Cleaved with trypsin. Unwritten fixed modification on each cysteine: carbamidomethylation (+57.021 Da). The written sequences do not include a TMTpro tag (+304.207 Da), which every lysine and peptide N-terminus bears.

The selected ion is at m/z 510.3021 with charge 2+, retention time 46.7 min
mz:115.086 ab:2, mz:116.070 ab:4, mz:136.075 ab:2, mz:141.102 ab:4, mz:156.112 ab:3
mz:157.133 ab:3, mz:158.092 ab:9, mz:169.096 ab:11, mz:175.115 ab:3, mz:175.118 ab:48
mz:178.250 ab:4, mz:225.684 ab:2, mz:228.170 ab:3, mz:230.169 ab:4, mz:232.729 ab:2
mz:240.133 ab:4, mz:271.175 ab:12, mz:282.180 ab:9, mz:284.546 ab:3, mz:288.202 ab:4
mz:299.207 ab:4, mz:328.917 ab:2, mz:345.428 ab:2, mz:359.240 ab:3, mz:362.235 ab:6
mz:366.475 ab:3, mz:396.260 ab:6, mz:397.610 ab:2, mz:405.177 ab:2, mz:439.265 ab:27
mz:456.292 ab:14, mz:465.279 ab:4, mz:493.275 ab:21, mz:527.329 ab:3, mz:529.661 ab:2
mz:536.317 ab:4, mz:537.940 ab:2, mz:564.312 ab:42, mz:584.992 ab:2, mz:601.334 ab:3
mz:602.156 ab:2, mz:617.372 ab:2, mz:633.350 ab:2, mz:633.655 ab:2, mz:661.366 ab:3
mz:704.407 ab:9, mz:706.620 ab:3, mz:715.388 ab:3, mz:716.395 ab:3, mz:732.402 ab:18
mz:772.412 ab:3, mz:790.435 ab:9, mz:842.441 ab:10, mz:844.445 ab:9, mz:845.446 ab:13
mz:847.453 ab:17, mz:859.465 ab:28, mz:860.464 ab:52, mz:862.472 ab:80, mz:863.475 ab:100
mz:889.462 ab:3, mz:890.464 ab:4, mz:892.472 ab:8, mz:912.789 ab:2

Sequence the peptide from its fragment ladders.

The precursor ion at m/z 510.3021 carries charge 2+, so its neutral mass is 1018.590 Da.

With water plus a proton (19.018) as the starting point, the y ladder from the C-terminus reads:
y1 175.118: +156.100 = R
y2 288.202: +113.084 = L/I
y3 359.240: +71.038 = A
y4 456.292: +97.052 = P
y5 527.329: +71.037 = A
Between the last y ion and the whole peptide (MH+): 492.27 = a gap that could be G + M, or S + T, after taking off the terminal +304.21

With a proton (1.007) as the starting point, the b ladder from the N-terminus reads:
b1 362.235: +361.228 = G with the terminal +304.21
b2 493.275: +131.040 = M
b3 564.312: +71.037 = A
b4 661.366: +97.054 = P
b5 732.402: +71.036 = A
End of the b ladder to MH+ - H2O: 269.18 = a gap that could be L/I + R

With a calculated mass of 1018.592 Da, GMAPALR is the matched peptide. The ladders do not distinguish L from I.

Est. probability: 99%
Fragment matches: y1-NH3 158.092 | y1 175.118 | APA internal 240.133 | y2-NH3 271.175 | PAL internal 282.180 | y2 288.202 | y3 359.240 | b1 362.235 | y4-NH3 439.265 | y4 456.292 | a2 465.279 | b2 493.275 | y5 527.329 | a3 536.317 | b3 564.312 | b4 661.366 | a5 704.407 | b5 732.402